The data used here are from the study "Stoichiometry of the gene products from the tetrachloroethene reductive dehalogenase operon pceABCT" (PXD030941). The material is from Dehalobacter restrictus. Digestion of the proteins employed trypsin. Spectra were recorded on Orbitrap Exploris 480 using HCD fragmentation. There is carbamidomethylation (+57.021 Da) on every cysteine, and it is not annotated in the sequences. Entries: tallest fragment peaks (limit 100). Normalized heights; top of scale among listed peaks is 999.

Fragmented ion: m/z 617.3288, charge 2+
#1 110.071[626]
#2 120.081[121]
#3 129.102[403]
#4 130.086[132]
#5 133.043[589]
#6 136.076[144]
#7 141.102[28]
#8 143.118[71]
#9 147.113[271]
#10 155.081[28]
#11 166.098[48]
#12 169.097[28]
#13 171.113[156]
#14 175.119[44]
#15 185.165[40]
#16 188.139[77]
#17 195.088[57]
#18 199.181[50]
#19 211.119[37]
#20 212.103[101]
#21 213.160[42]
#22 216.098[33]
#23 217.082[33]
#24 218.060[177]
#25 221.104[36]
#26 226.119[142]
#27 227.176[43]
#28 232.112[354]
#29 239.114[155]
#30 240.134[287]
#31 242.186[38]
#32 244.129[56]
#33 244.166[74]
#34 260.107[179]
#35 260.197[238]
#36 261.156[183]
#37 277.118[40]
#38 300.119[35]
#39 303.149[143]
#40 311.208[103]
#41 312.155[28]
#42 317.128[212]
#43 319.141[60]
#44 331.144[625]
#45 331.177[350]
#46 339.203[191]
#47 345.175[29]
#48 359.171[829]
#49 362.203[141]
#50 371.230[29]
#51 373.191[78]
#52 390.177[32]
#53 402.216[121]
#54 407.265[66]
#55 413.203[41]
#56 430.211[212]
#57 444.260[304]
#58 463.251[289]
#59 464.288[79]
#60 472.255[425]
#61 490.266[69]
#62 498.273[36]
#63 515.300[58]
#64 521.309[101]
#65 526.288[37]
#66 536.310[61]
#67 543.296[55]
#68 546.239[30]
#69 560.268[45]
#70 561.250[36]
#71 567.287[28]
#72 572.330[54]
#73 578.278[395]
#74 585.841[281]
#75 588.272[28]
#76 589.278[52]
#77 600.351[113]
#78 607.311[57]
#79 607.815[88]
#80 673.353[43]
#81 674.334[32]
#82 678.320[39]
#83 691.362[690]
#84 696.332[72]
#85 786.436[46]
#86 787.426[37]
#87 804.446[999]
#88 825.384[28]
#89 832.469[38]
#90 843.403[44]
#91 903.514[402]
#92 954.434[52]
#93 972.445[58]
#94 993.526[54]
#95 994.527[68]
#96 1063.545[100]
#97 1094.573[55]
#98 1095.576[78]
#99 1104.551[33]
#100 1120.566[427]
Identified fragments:
  804.446 y7
  691.362 y6
  331.144 b3
  133.043 imm(C(cam))
  1120.566 y10
  129.102 y1-18
  903.514 y8
  578.278 y5
  463.251 y4
  147.113 y1
  430.211 b4
  317.128 internal GCV
  261.156 y2
  171.113 b2
  303.149 a3
  362.203 y3
  130.086 y1-17
  402.216 a4
  1063.545 y9
  373.191 internal CVI
  143.118 a2
  515.300 a5
  244.129 y2-17
  543.296 b5
  786.436 y7-18
  560.268 y5-18
  673.353 y6-18
  787.426 y7-17
  561.250 y5-17
  674.334 y6-17
  345.175 y3-17
Assignment: IGCVIIDTTNK (confidence 99%)
Mods: only the fixed ones; Cleavages seen: 10 of 10; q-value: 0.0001; Source protein: Putative pyruvate, phosphate dikinase regulatory protein (ppsR, A0A857DEQ8); Taxon: Dehalobacter restrictus; Order taken from the database: none